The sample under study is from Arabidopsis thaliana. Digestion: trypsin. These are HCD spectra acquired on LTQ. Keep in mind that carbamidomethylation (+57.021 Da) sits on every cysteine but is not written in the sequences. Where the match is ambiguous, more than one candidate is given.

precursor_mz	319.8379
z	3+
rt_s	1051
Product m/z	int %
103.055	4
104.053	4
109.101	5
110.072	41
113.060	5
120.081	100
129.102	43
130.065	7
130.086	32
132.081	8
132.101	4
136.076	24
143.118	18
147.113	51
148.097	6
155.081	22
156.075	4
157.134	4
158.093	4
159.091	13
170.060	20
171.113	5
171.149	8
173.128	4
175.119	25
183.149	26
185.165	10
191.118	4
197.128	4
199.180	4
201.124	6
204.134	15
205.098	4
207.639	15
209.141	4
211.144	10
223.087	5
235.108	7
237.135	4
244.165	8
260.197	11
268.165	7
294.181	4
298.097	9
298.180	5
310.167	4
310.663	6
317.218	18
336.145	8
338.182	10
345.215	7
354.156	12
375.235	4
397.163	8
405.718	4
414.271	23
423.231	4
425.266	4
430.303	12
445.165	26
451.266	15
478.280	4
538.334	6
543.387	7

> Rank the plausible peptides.
FCHVPGIK (firm)

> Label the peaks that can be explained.
110.072 -> imm H, 120.081 -> imm F, 129.102 -> y1-H2O, 130.086 -> y1-NH3, 143.118 -> int(GI-CO), 147.113 -> y1, 155.081 -> int(PG), 171.113 -> int(GI), 197.128 -> int(VP), 207.639 -> y4++, 209.141 -> int(HV-CO), 223.087 -> b3++, 237.135 -> int(HV), 260.197 -> y2, 268.165 -> int(PGI), 298.097 -> int(CH), 317.218 -> y3, 397.163 -> int(CHV), 405.718 -> y7++, 414.271 -> y4, 445.165 -> b3

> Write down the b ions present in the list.
b3.

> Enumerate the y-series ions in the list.
y1, y2, y3, y4 and y7.

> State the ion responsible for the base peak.
m/z 120.081 represents imm F, namely the immonium ion of phenylalanine.